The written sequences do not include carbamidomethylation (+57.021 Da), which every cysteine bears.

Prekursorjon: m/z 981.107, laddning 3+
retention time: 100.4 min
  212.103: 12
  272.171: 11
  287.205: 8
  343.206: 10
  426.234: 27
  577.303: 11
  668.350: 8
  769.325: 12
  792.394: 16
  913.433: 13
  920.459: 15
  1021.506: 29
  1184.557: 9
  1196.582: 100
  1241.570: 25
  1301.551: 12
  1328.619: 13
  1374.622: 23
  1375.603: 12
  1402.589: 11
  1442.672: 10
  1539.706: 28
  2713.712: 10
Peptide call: GGYDGYRPSFSNTPNSGYTQSQFSAPR (99%)
Modifications: none
Elemental formula: C128H181N37O44
Explained intensity: 55%
Bond coverage: 13 of 26
Precursor neutral mass: 2940.299 Da
Assignments: 212.103 (internal-PN), 272.171 (y2), 343.206 (y3), 577.303 (y5), 769.325 (b7), 792.394 (y7), 920.459 (y8), 1021.506 (y9), 1184.557 (y10), 1241.570 (y11), 1301.551 (b12), 1328.619 (y12), 1375.603 (b26-NH3^2+), 1402.589 (b13), 1442.672 (y13), 1539.706 (y14)

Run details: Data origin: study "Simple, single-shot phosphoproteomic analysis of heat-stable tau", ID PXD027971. Species listed for the study: Macaca mulatta and Rattus norvegicus. Experimental condition: material: dorsolateral prefrontal cortex; time: 7 years of age; age group: young; extract: heat-stable fraction, total lysate (unenriched). The proteins underwent trypsin digestion. The data come from Q Exactive.